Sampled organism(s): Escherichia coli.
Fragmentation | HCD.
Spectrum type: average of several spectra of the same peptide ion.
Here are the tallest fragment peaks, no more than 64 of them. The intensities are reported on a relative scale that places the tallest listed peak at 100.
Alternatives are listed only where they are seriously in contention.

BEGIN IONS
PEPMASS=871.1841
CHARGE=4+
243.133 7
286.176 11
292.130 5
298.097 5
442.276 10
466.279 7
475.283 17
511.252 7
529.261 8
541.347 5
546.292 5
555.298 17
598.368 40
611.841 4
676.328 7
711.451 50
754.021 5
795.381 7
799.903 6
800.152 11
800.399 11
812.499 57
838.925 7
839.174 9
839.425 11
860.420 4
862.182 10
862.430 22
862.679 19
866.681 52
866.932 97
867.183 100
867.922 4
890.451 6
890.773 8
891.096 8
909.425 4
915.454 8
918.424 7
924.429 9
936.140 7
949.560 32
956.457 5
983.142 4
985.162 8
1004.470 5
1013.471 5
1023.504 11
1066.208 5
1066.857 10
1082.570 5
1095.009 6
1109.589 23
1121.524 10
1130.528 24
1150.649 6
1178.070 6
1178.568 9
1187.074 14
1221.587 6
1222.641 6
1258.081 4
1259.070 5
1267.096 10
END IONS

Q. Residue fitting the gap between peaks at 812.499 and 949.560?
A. That is a gap of 137.061, so it matches histidine (H) (residue mass 137.059).

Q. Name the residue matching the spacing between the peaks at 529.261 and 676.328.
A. Observed difference: 147.067. Matching residue: phenylalanine (F). Residue mass: 147.068.

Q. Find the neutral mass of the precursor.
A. Neutral mass: 3480.707 Da; formula: (m/z − 1.00728) × 4.

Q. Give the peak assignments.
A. 286.176 (y3), 442.276 (y4), 541.347 (y5), 598.368 (y6), 711.451 (y7), 812.499 (y8), 949.560 (y9), 475.283 (y9²⁺), 1109.589 (y10), 555.298 (y10²⁺), 611.841 (y11²⁺), 890.451 (y23³⁺), 936.140 (y24³⁺), 985.162 (y25³⁺), 1023.504 (y26³⁺), 799.903 (y27⁴⁺), 838.925 (y29⁴⁺), 529.261 (b5), 676.328 (b6), 1013.471 (b17²⁺), 1095.009 (b18²⁺), 1130.528 (b19²⁺), 754.021 (b19³⁺), 1187.074 (b20²⁺), 1267.096 (b21²⁺), 924.429 (b23³⁺), 466.279 (y9-H2O²⁺), 546.292 (y10-H2O²⁺), 511.252 (b5-H2O), 795.381 (b7-H2O), 1004.470 (b17-H2O²⁺), 1121.524 (b19-H2O²⁺), 1178.070 (b20-H2O²⁺), 1178.568 (b20-NH3²⁺), 1258.081 (b21-H2O²⁺), 866.681 (precursor-H2O⁴⁺), 866.932 (precursor-NH3⁴⁺), 298.097 (int. C[+57.0215]H), 800.152 (y27⁴⁺ isotope), 800.399 (y27⁴⁺ 2nd isotope), 839.174 (y29⁴⁺ isotope), 839.425 (y29⁴⁺ 2nd isotope), 867.183 (precursor-NH3⁴⁺ isotope), 890.773 (y23³⁺ isotope), 891.096 (y23³⁺ 2nd isotope)

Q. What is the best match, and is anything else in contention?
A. EGVKDFHFYTLNRAEMSYAIC[+57.0215]HTLGVRPGL
P(correct): 0.99